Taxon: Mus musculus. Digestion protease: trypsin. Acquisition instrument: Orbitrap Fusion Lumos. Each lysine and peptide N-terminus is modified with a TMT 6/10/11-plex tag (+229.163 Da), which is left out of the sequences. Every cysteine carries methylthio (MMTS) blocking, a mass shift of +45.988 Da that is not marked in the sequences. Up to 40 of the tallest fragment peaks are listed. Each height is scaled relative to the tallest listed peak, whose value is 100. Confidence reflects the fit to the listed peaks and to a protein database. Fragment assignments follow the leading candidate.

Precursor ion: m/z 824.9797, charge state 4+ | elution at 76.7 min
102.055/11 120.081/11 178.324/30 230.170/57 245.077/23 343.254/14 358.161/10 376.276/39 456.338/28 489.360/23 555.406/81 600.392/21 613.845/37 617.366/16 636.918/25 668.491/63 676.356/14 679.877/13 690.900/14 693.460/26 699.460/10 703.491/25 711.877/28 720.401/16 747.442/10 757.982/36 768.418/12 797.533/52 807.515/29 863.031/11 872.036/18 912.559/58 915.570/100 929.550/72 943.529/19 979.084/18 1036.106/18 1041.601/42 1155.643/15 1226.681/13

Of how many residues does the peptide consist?
A total of 23 residues.

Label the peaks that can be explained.
immonium E: 102.055
intact tag: 230.170
int. ED: 245.077
b(1): 343.254
int. LED: 358.161
y(1): 376.276
b(2): 456.338
y(2): 489.360
b(3): 555.406
int. ELK: 600.392
y(7)^2: 636.918
b(4): 668.491
y(8)^2: 693.460
int. VELK: 699.460
y(4): 703.491
y(9)^2: 757.982
b(5): 797.533
y(10)^2: 807.515
y(11)-H2O^2: 863.031
y(11)^2: 872.036
b(6): 912.559
y(6): 915.570
y(12)^2: 929.550
y(13)^2: 979.084
y(14)^2: 1036.106
b(7): 1041.601
b(8): 1155.643
b(9): 1226.681

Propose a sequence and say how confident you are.
* LLVLEDENANVDEVELKPDTLIK (prob. 0.99)

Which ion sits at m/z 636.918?
m/z 636.918 is identified as y(7)^2, representing the last 7 residues (KPDTLIK), charge 2+.

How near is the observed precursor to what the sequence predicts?
The calculated m/z is 824.9757, so the error is +4.9 ppm.

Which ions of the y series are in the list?
y1, y2, y4, y6, y7, y8, y9, y10, y11, y12, y13 and y14.